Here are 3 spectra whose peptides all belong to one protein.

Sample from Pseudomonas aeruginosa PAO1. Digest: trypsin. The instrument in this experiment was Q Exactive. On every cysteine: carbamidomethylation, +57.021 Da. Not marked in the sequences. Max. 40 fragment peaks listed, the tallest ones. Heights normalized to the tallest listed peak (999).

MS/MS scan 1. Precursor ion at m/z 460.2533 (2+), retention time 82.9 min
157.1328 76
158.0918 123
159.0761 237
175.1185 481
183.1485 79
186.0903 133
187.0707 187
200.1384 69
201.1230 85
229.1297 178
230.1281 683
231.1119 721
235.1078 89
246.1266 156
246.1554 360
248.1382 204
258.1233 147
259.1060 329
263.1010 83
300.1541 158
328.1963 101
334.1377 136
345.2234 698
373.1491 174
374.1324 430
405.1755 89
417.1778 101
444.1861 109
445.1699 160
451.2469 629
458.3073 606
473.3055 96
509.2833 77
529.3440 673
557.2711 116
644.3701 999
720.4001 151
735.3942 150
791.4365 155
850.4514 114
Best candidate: QFDALVAR
Estimated confidence: 99%
Peak annotations: y1 at 175.1185; y2 at 246.1554; y3 at 345.2234; y4 at 458.3073; y5 at 529.3440; y6 at 644.3701; y7 at 791.4365; y1-17 at 158.0918; y2-17 at 229.1297; y3-17 at 328.1963; b2-18 at 258.1233; b2-17 at 259.1060; b3-18 at 373.1491; b3-17 at 374.1324; b4-18 at 444.1861; b4-17 at 445.1699; b5-18 at 557.2711; a2 at 248.1382; parent-18^2+ at 451.2469; internal DA-28 at 159.0761; internal DA at 187.0707; internal FD-28 at 235.1078; internal FD at 263.1010; internal DAL at 300.1541; internal FDA at 334.1377

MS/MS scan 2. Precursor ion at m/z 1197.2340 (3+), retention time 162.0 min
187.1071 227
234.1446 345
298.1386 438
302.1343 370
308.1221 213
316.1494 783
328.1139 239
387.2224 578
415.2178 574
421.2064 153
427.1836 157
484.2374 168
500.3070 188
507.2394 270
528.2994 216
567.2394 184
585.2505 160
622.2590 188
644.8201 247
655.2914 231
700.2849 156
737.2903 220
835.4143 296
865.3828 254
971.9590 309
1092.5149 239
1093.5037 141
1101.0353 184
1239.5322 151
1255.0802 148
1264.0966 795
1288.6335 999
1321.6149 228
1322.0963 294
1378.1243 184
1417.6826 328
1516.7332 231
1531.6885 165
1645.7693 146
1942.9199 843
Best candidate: LSDVLSGYIDPDDGSLPAEEVEPVNLKDDSADSK
Estimated confidence: 99%
Peak annotations: y2 at 234.1446; y5 at 507.2394; y6 at 622.2590; y7 at 737.2903; y8 at 865.3828; y10 at 1092.5149; y12 at 1288.6335; y12^2+ at 644.8201; y13 at 1417.6826; y14 at 1516.7332; y15 at 1645.7693; y18 at 1942.9199; y18^2+ at 971.9590; y24^2+ at 1264.0966; y25^2+ at 1321.6149; y26^2+ at 1378.1243; y29^2+ at 1531.6885; b3 at 316.1494; b4 at 415.2178; b5 at 528.2994; b8 at 835.4143; y24-18^2+ at 1255.0802; b3-18 at 298.1386; a4 at 387.2224; a5 at 500.3070; internal SDV at 302.1343; internal SGY at 308.1221; internal DPD at 328.1139; internal LSGY at 421.2064; internal PAEE at 427.1836; internal PDDGSL at 585.2505; internal PAEEVE at 655.2914

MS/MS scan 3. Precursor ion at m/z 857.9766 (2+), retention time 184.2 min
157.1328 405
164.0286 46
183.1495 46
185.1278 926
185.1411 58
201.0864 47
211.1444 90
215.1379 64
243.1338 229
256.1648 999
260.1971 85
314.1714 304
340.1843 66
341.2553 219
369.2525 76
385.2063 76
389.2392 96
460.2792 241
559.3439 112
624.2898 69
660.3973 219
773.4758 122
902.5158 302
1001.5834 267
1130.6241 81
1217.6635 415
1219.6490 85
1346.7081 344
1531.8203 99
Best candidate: LAALESEVELTVAEIK
Estimated confidence: 99%
Peak annotations: y2 at 260.1971; y3 at 389.2392; y4 at 460.2792; y5 at 559.3439; y6 at 660.3973; y7 at 773.4758; y8 at 902.5158; y9 at 1001.5834; y10 at 1130.6241; y11 at 1217.6635; y12 at 1346.7081; b2 at 185.1278; b3 at 256.1648; b4 at 369.2525; a2 at 157.1328; a4 at 341.2553; internal AE at 201.0864; internal LT at 215.1379; internal LE at 243.1338; internal ALE at 314.1714; internal AALE at 385.2063

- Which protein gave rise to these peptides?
  RNA polymerase sigma factor RpoD (rpoD, P26480).

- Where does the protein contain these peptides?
  LSDVLSGYIDPDDGSLPAEEVEPVNLKDDSADSK (160-193), QFDALVAR (269-276), LAALESEVELTVAEIK (348-363).

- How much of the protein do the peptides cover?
  58 of 617 residues, which is 9%.